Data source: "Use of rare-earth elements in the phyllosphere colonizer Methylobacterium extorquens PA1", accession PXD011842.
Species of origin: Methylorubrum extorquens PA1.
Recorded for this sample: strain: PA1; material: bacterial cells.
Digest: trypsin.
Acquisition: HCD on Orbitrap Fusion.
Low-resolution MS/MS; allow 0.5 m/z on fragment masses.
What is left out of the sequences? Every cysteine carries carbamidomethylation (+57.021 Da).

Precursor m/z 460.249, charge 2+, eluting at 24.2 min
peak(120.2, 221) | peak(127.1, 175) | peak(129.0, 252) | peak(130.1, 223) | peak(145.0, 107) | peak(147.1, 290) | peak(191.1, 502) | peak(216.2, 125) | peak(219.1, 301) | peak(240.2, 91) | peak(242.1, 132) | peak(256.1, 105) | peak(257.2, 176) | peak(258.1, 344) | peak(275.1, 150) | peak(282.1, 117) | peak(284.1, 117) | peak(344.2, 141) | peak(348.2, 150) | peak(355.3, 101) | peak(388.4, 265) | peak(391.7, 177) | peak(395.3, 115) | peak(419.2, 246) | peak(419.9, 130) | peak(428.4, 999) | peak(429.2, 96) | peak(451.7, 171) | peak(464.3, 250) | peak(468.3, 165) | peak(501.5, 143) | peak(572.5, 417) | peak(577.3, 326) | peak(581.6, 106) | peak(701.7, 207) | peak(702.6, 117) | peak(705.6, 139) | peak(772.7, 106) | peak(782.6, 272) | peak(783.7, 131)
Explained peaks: 147.1 -> y1; 275.1 -> y2; 388.4 -> y3; 501.5 -> y4; 572.5 -> y5; 219.1 -> b2; 348.2 -> b3; 419.2 -> b4; 257.2 -> y2-H2O; 120.2 -> a1; 191.1 -> a2
Putative IDs: {"M[+15.9949]AEALIQK": 0.99}
Modifications: oxidation on M1; Chemical formula: C39H70N10O13S; Calculated mass: 918.4845 Da; Matched intensity: 34%; Backbone bonds with an ion: 6 of 7; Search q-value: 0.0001; Protein: CoA ester lyase (mclA, P71503); Position in protein: 310-317; Protein's organism: Methylorubrum extorquens; Neutral mass: 918.483 Da; Residues whose order the peaks leave open: M1-A2